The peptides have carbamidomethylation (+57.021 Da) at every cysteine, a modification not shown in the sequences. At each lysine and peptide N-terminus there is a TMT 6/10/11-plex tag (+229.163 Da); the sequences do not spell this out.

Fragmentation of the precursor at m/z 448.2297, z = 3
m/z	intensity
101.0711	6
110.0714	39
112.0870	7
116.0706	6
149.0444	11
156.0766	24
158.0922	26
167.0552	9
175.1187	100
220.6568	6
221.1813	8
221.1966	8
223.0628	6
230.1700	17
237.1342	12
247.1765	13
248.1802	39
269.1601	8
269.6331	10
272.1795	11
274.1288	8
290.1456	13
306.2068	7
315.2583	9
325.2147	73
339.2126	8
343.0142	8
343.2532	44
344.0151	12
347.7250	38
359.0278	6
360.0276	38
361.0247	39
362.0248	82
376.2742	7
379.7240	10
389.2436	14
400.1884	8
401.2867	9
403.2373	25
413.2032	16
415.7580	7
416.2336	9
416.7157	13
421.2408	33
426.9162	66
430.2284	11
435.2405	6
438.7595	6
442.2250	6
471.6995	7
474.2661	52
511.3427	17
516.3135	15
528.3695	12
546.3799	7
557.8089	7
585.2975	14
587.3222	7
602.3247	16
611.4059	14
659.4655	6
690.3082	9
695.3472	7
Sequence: NACDHDLLR
Est. probability: 0.95
Alternative assignments: nothing close
Molecular formula: C52[13C]4H92N17[15N]O18S; Calculated mass: 1341.6662 Da; Precursor error: +0.8 ppm; Intensity explained: 20%; Bond coverage: 4 of 8; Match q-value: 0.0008; Measured neutral mass: 1341.667 Da; Residues whose order the peaks leave open: N1-D4
Assigned peaks: y1 175.1187 | y3 401.2867 | y4 516.3135 | b4 690.3082 | b6^2+ 471.6995 | y1-NH3 158.0922 | parent-H2O^3+ 442.2250 | imm(H) 110.0714 | imm(R-NH3) 112.0870 | intact tag 230.1700

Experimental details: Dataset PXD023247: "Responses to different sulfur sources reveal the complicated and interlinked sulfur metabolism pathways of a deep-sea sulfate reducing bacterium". Derived from Oceanidesulfovibrio marinus. Sample details: run type: fraction series; strain: CS1; material: cells. The digesting enzyme was trypsin. The measurements used Q Exactive Plus as the mass spectrometer and HCD for fragmentation.